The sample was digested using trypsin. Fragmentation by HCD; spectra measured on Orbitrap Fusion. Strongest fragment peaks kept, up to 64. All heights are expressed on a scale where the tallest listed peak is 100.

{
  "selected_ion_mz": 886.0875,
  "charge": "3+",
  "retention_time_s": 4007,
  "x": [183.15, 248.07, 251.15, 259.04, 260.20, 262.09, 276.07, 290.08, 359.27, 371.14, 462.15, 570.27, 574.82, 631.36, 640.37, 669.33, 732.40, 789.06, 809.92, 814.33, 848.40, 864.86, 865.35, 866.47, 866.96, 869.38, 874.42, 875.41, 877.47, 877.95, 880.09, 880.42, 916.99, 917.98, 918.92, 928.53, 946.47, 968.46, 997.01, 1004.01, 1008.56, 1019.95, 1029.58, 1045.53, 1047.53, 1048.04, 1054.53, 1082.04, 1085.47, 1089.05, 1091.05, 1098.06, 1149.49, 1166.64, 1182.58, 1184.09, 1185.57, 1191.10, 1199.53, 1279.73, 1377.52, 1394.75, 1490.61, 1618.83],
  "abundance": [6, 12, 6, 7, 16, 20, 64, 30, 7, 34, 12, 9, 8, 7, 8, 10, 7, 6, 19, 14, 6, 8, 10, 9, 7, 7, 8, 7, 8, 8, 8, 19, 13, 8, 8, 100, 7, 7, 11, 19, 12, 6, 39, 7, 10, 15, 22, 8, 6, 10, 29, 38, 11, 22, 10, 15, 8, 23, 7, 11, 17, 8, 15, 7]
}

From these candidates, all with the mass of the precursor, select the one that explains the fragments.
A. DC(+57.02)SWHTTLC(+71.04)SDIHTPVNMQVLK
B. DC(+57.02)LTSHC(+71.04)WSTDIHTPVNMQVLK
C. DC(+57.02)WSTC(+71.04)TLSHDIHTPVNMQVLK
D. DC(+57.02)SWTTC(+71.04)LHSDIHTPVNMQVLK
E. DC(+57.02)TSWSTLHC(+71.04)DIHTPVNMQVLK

The peptide is DC(+57.02)WSTC(+71.04)TLSHDIHTPVNMQVLK (C). Matched b and y ions by option: 19 for A, 18 for B, 26 for C, 23 for D and 19 for E.

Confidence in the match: 90%
Explained peaks:
248.07,a2
251.15,IH internal
260.20,y2
276.07,b2
359.27,y3
462.15,b3
570.27,PVNMQ internal
574.82,y10-H2O^2
631.36,y11-H2O^2
640.37,y11^2
732.40,y6
809.92,y14^2
814.33,b13^2
864.86,b14^2
866.47,y15^2
880.09,precursor-H2O^3
880.42,precursor-NH3^3
916.99,y16^2
928.53,y8
1004.01,y17^2
1019.95,b17^2
1029.58,y9
1045.53,y18-H2O^2
1054.53,y18^2
1085.47,b18^2
1089.05,y19-H2O^2
1098.06,y19^2
1149.49,b19^2
1166.64,y10
1182.58,y20-NH3^2
1191.10,y20^2
1279.73,y11
1377.52,b11
1394.75,y12
1490.61,b12
1618.83,y14